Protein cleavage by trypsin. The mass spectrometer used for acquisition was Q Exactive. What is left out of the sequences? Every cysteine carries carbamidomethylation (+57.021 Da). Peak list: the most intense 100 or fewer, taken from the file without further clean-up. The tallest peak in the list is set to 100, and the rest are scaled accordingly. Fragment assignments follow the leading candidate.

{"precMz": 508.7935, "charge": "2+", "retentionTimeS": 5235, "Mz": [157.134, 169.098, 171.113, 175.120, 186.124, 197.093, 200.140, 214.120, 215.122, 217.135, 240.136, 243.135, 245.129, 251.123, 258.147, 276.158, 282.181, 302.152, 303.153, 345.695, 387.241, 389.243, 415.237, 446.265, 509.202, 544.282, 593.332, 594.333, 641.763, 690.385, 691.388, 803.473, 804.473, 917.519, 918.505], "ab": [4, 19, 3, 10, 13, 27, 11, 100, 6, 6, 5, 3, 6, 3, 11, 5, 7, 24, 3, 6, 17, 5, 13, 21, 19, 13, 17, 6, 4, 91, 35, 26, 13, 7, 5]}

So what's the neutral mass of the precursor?
Taking the proton mass 1.00728 off the m/z and then multiplying by 2 gives 1015.572 Da.

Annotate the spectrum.
b2 214.12
y6 690.39
y6+i 691.39
b2-NH3 197.09
y7 803.47
internal PFG 302.15
y4 446.27
y5 593.33
a2 186.12
internal LPFG 415.24
internal PFGLE 544.28
y7+i 804.47
y2-H2O 258.15
y8 917.52
y6^2 345.70
b2+i 215.12
y5+i 594.33
internal PF 245.13
internal PF-CO 217.14
y2 276.16
y3 389.24
internal PFG+i 303.15
internal LE 243.14
internal GL 171.11

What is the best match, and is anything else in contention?
1. VNLPFGLEK (near certain, 99%)

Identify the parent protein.
Uncharacterized protein (THAPSDRAFT_23960, B8C827, Thalassiosira pseudonana), residues 30 to 38.

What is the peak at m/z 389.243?
The m/z 389.243 peak is y3, meaning the last 3 residues (LEK), charge 1+.

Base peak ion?
The peak at m/z 214.120 is assigned to b2, which represents the first 2 residues (VN), charge 1+.